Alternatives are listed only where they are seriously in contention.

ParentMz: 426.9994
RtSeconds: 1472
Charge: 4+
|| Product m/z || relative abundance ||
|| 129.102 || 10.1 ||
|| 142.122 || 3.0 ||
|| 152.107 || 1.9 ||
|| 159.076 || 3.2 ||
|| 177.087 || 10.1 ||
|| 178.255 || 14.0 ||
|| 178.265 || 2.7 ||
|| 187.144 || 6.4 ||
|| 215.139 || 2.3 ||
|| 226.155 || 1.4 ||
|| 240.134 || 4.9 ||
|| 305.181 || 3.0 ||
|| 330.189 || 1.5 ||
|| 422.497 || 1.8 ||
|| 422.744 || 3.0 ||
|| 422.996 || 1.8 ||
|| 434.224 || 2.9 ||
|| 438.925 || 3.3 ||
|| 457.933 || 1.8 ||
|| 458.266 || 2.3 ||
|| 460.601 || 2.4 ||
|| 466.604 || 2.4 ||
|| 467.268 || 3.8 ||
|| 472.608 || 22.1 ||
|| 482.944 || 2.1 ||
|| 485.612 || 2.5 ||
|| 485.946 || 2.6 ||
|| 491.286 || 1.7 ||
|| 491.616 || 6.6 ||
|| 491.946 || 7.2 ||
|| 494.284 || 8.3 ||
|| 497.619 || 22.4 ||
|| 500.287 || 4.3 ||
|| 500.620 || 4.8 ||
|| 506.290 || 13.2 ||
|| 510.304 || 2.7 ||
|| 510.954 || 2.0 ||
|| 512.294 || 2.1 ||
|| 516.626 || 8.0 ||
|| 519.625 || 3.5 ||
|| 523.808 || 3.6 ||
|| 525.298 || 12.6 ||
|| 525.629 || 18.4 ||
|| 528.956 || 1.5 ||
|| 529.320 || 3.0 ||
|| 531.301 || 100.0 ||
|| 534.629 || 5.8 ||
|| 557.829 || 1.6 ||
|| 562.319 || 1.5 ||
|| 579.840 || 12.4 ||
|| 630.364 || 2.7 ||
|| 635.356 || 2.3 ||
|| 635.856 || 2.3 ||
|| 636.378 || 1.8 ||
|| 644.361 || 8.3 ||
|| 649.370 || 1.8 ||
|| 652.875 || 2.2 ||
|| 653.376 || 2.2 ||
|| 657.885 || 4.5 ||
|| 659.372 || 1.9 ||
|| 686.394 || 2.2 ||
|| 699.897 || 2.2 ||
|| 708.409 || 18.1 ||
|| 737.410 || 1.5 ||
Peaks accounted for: y2 = 177.087 | y3 = 305.181 | y4 = 434.224 | y5 = 562.319 | y6 = 659.372 | y6(2+) = 330.189 | y10(2+) = 557.829 | y13(3+) = 497.619 | y14(3+) = 531.301 | b2 = 215.139 | b9(2+) = 523.808 | b11(2+) = 636.378 | b13(3+) = 510.304 | y2-H2O = 159.076 | y12-H2O(2+) = 708.409 | y13-NH3(2+) = 737.410 | a2 = 187.144 | parent-H2O(4+) = 422.497 | parent-NH3(4+) = 422.744 | PK internal = 226.155 | parent-NH3(4+)+i = 422.996
First choice: LTGYRVRVTPKEKTG
Est. probability: 99%
Other possibilities: nothing close
Modified residues: none
Formula: C75H129N23O22
Calculated monoisotopic mass: 1703.9683 Da
Intensity explained: 46%
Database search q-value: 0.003
Observed mass: 1703.968 Da

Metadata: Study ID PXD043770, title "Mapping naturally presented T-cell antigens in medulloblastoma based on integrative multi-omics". Origin (species): Homo sapiens. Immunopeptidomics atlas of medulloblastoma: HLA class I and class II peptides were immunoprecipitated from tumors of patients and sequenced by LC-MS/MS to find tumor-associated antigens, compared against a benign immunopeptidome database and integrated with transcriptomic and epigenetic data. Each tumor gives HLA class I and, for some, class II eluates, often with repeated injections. Sample conditions: material: brain tumor tissue; clinical group: medulloblastoma; extract: HLA class II immunoprecipitation (Tü39 and L243). Proteolytic digestion was not part of the sample preparation. Precursors were fragmented using HCD; instrument: Orbitrap Fusion Lumos.